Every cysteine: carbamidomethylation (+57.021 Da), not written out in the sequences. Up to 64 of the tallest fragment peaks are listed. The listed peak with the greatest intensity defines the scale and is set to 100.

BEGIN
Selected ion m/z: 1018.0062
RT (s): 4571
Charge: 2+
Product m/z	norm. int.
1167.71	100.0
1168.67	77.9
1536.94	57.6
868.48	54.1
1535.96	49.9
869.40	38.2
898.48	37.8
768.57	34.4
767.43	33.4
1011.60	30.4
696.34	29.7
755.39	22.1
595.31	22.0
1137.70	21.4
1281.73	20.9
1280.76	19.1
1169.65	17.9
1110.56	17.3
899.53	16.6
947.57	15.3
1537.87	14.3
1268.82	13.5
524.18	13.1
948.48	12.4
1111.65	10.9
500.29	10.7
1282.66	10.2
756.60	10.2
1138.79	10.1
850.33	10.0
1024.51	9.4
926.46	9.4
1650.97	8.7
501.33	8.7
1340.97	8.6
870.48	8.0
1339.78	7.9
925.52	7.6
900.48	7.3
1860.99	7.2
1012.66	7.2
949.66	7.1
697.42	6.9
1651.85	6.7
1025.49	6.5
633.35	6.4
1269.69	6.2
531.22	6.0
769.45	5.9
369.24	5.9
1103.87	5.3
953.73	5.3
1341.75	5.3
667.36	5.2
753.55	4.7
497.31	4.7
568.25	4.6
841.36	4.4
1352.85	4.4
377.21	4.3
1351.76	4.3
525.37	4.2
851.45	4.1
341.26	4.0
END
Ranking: {"ALEADPSAIGVLMATAM[+15.9949]MAR": 0.80, "ALEADPSAIGVLMATAMM[+15.9949]AR": 0.15}
The peaks do not settle the modification site.
Observed mass: 2033.998 Da
Fragment annotation, taking the likeliest candidate: 377.21 y3+ | 500.29 b5+ | 524.18 y4+ | 525.37 y4+ isotope | 595.31 y5+ | 696.34 y6+ | 697.42 y6+ isotope | 755.39 b8+ | 767.43 y7+ | 768.57 y15++ | 868.48 b9+ | 869.40 b9+ isotope | 898.48 y8+ | 899.53 y8+ isotope | 925.52 b10+ | 1011.60 y9+ | 1012.66 y9+ isotope | 1024.51 b11+ | 1025.49 b11+ isotope | 1110.56 y10+ | 1111.65 y10+ isotope | 1137.70 b12+ | 1138.79 b12+ isotope | 1167.71 y11+ | 1168.67 y11+ isotope | 1268.82 b13+ | 1269.69 b13+ isotope | 1280.76 y12+ | 1339.78 b14+ | 1351.76 y13+ | 1352.85 y13+ isotope | 1535.96 y15+ | 1536.94 y15+ isotope | 1650.97 y16+ | 1651.85 y16+ isotope | 1860.99 b19+

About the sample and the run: Sample origin: Cutibacterium granulosum DSM 20700. Proteolytic enzyme: trypsin. Spectra were recorded on Orbitrap Fusion Lumos using CID fragmentation. The fragment scans are low resolution (about ±0.5 m/z).